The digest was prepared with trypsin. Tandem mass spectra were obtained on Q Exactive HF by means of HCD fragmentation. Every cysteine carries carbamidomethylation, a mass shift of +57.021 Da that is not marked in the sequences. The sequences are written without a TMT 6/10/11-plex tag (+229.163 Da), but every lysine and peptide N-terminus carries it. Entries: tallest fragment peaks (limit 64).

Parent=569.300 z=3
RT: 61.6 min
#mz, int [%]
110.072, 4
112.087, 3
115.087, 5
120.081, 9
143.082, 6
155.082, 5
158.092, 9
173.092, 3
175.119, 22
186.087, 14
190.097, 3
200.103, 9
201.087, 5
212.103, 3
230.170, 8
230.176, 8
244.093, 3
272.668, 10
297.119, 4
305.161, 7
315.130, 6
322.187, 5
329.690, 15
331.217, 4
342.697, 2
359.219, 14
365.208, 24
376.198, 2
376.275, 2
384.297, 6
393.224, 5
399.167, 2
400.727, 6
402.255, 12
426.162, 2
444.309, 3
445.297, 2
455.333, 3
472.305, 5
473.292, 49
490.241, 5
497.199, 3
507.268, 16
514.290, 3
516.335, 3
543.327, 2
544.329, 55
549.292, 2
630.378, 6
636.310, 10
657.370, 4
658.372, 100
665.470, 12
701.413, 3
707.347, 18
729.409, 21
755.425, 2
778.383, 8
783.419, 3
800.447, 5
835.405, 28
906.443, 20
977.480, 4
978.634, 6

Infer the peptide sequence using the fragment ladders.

Precursor neutral mass is 1704.878 Da (m/z 569.300, charge state 3+).

y ladder as read from the C-terminus, with water plus a proton (19.018) as the base:
y1 175.119: +156.101 = R
y2 322.187: +147.068 = F
y3 393.224: +71.037 = A
y4 507.268: +114.044 = N
y5 636.310: +129.042 = E
y6 707.347: +71.037 = A
y7 778.383: +71.036 = A
y8 835.405: +57.022 = G
y9 906.443: +71.038 = A
y10 977.480: +71.037 = A
Final y -> MH+: 728.41 = an unread stretch

Series: b; read from: N-terminus; start: a proton (1.007):
b1 331.217: +330.210 = T with the terminal +229.16
b2 402.255: +71.038 = A
b3 473.292: +71.037 = A
b4 544.329: +71.037 = A
b5 658.372: +114.043 = N
b6 729.409: +71.037 = A
b7 800.447: +71.038 = A

matched_peptide = TAAANAAAGAAENAFR; calculated_mass = 1704.875 Da.

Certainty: 99%
Assignments:
ion	m/z
y1 +R	175.119
y2 +F	322.187
y3 +A	393.224
y4 +N	507.268
y5 +E	636.310
y6 +A	707.347
y7 +A	778.383
y8 +G	835.405
y9 +A	906.443
y10 +A	977.480
b1 +T	331.217
b2 +A	402.255
b3 +A	473.292
b4 +A	544.329
b5 +N	658.372
b6 +A	729.409
b7 +A	800.447
y1-NH3	158.092
y2-NH3	305.161
y3-NH3	376.198
y4-NH3	490.241
b7-NH3	783.419
a3	445.297
a4	516.335
a5	630.378
a6	701.413
int. AA-CO	115.087
int. AA	143.082
int. AE-CO	173.092
int. AN	186.087
int. AAG	200.103
int. AE	201.087
int. EN	244.093
int. AEN-H2O	297.119
int. AEN	315.130
imm R-NH3	112.087
imm F	120.081
intact tag	230.170